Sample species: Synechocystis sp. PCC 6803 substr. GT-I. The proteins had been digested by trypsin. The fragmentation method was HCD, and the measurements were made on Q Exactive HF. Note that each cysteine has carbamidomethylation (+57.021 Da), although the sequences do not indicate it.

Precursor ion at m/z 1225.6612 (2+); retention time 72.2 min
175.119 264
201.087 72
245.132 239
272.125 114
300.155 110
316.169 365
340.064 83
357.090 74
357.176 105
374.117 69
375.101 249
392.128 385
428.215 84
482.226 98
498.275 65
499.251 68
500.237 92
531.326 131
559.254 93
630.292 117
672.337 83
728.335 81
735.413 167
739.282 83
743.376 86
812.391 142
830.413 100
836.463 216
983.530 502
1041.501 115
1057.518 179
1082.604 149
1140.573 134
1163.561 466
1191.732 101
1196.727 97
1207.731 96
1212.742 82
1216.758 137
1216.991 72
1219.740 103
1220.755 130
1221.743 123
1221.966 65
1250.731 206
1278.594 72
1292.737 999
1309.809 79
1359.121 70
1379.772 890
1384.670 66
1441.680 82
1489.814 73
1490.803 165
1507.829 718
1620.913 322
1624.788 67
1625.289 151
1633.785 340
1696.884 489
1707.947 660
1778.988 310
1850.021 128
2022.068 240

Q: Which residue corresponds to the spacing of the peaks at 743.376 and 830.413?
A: The interval measures 87.037 and matches serine (S), residue mass 87.032.

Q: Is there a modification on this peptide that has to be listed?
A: None to report.

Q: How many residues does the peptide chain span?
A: It has 24 residues.

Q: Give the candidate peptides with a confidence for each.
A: LMAIGDAASLQSPLVFTGFGSLVR
Estimated confidence: 0.99

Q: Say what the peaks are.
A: 175.119 y1, 245.132 b2, 316.169 b3, 357.176 internal-AIGD, 531.326 y5, 672.337 b7, 735.413 y7, 743.376 b8, 812.391 b9-H2O, 830.413 b9, 836.463 y8, 983.530 y9, 1082.604 y10, 1140.573 b12-H2O, 1292.737 y12, 1379.772 y13, 1489.814 y14-H2O, 1490.803 y14-NH3, 1507.829 y14, 1620.913 y15, 1707.947 y16, 1778.988 y17, 1850.021 y18, 2022.068 y20

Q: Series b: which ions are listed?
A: b2, b3, b7, b8 and b9.

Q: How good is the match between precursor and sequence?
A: Error in ppm: +1.6 (calculated m/z 1225.6592).

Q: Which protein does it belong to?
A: Sll0147 protein (sll0147, P74454), residues 468 to 491.